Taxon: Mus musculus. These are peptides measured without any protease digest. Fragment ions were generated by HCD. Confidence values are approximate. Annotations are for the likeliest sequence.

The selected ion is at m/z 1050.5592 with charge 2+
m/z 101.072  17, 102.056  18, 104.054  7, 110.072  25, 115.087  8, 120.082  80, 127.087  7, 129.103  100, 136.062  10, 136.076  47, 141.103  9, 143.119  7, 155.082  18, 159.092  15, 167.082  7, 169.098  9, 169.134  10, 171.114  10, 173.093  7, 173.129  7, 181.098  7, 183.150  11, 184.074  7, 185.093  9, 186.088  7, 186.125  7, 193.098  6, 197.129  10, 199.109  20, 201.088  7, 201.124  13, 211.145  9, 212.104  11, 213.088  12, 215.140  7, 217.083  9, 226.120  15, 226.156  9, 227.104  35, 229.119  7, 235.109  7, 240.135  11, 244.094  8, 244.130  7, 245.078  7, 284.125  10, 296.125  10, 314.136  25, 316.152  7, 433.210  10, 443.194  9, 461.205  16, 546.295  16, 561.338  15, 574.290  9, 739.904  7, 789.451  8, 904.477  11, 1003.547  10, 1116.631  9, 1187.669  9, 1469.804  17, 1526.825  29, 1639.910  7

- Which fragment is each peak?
  102.056 [immonium E]; 120.082 [immonium F]; 199.109 [a(2)]; 227.104 [b(2)]; 296.125 [b(3)-H2O]; 314.136 [b(3)]; 316.152 [int. LDS]; 433.210 [a(4)]; 443.194 [b(4)-H2O]; 461.205 [b(4)]; 546.295 [a(5)]; 561.338 [y(5)]; 574.290 [b(5)]; 789.451 [y(7)]; 904.477 [y(8)]; 1003.547 [y(9)]; 1116.631 [y(10)]; 1187.669 [y(11)]; 1469.804 [y(14)]; 1526.825 [y(15)]; 1639.910 [y(16)]

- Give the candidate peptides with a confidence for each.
  PESFLGPNAALVDLDSLVSR
Estimated confidence: 0.99

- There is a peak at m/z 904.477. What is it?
  The signal at m/z 904.477 is annotated y(8): the last 8 residues (DLDSLVSR), charge 1+.

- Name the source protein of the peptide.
  Epsin-1 (Epn1, Q80VP1), residues 470 to 489.